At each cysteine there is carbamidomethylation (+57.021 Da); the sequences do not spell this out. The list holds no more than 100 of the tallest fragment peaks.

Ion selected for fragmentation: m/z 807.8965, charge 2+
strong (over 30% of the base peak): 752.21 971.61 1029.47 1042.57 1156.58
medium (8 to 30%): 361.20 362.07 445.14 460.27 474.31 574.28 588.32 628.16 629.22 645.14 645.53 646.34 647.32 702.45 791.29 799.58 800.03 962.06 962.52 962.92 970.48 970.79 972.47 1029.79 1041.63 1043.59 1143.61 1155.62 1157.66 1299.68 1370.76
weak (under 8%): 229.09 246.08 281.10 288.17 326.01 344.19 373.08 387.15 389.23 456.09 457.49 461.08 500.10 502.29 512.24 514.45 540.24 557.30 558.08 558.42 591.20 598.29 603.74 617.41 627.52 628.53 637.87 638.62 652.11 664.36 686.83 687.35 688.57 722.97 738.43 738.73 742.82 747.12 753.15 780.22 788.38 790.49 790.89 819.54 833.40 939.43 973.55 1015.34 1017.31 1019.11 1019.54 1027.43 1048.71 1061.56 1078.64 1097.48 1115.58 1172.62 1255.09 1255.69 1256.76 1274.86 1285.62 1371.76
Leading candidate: NMDVNAPWELQVAK
Est. probability: 99%
Alternative assignments: none
Theoretical neutral mass: 1613.7872 Da
Mass error: -5.4 ppm
Explained intensity: 22%
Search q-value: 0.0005
From protein: RNA helicase (AB1Y20_014677, A0AB34IDK0)
Protein positions: 193-206
Order not shown by the fragments: N1-M2, P7-W8, Q11-K14
Ions assigned: b2-17 229.09 | b2 246.08 | b3-17 344.19 | b3 361.20 | y4 445.14 | b4 460.27 | b5-17 557.30 | y5 558.42 | b5 574.28 | a6 617.41 | b6-17 or y11^2 628.16 | b6 645.53 | y6 687.35 | y8 970.79 | a9 1029.47 | y9 1041.63 | y10 1155.62

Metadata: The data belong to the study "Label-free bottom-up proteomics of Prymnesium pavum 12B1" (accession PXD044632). Organism of origin: Prymnesium parvum. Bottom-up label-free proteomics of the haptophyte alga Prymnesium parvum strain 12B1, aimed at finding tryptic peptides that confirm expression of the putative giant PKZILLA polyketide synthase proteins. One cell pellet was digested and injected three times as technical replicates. Sample conditions: strain: 12B1; material: lyophilized cell pellet; extract: tryptic peptides (urea/SDS lysate). The protease here was trypsin. MS instrument: Orbitrap Fusion | fragmentation: CID. The fragment scans are low resolution (about ±0.5 m/z).